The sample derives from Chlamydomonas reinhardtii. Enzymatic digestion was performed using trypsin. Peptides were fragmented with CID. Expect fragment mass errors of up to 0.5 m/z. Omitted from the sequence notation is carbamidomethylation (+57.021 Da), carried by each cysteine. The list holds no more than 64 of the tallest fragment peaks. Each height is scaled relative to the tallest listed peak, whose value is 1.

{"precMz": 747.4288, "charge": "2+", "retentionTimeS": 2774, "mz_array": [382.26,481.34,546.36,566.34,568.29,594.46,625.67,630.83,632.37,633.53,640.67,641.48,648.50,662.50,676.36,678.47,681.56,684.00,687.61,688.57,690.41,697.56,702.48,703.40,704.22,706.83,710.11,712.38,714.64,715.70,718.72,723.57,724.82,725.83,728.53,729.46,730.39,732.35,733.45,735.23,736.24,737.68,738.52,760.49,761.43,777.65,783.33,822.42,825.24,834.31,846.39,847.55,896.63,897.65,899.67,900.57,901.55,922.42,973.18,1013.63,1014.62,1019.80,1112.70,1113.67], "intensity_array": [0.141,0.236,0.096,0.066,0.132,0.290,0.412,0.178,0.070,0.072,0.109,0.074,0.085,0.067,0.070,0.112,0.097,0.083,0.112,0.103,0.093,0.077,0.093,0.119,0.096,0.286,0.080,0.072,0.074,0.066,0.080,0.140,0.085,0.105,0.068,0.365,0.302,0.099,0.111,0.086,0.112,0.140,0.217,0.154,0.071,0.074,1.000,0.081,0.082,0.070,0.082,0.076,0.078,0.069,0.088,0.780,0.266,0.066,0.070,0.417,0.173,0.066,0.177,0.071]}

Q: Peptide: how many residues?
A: Number of residues: 13.

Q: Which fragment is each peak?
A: {"690.41": "y6", "900.57": "y8", "1013.63": "y9", "1112.70": "y10", "625.67": "y11++", "382.26": "b3", "481.34": "b4", "594.46": "b5", "566.34": "a5", "738.52": "parent-H2O++", "901.55": "y8 iso1", "1014.62": "y9 iso1", "1113.67": "y10 iso1"}

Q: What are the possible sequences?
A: MIHVIPLTVVESR (almost certain, 99%)

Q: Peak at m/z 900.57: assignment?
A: You are looking at y8 at m/z 900.57, which corresponds to the last 8 residues (PLTVVESR), charge 1+.